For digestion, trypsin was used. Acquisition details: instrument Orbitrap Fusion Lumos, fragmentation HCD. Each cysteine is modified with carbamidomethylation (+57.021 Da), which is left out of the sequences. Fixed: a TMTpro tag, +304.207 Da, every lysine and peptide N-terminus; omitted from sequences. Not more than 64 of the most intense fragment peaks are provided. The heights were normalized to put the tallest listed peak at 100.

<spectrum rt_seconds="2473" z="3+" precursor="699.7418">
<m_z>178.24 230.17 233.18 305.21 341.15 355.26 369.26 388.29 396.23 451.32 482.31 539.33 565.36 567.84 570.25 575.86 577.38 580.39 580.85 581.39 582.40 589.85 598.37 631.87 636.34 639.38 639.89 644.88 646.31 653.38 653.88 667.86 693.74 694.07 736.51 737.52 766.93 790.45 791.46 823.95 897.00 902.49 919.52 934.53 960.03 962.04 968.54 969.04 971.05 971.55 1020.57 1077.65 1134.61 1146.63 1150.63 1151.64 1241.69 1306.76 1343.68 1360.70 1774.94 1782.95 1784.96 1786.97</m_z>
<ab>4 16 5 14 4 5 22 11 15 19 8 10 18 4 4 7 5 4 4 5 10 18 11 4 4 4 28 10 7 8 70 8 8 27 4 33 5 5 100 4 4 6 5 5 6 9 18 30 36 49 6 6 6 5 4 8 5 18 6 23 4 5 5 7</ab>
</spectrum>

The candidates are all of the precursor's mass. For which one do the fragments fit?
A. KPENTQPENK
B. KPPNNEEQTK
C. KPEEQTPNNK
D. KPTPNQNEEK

The answer is A, KPENTQPENK. In terms of matched b and y ions, the counts are 18 for A, 6 for B, 9 for C and 5 for D.

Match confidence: 0.99
Fragment assignments: 791.46 = y4 | 653.88 = b6(2+) | 737.52 = b1 | 694.07 = parent-NH3(3+) | 1360.70 = y9 | 369.26 = b1(2+) | 451.32 = y1 | 565.36 = y2 | 1306.76 = b6 | 589.85 = b5(2+) | 396.23 = y4(2+) | 305.21 = cleaved tag | 644.88 = b6-H2O(2+) | 539.33 = b4(2+) | 693.74 = parent-H2O(3+) | 482.31 = b3(2+) | 1343.68 = y9-NH3 | 902.49 = y5-NH3 | 1134.61 = y7 | 1077.65 = b4 | 1020.57 = y6 | 919.52 = y5 | 766.93 = b8(2+) | 823.95 = b9(2+) | 580.85 = b5-H2O(2+) | 341.15 = internal PEN | 570.25 = internal PENTQ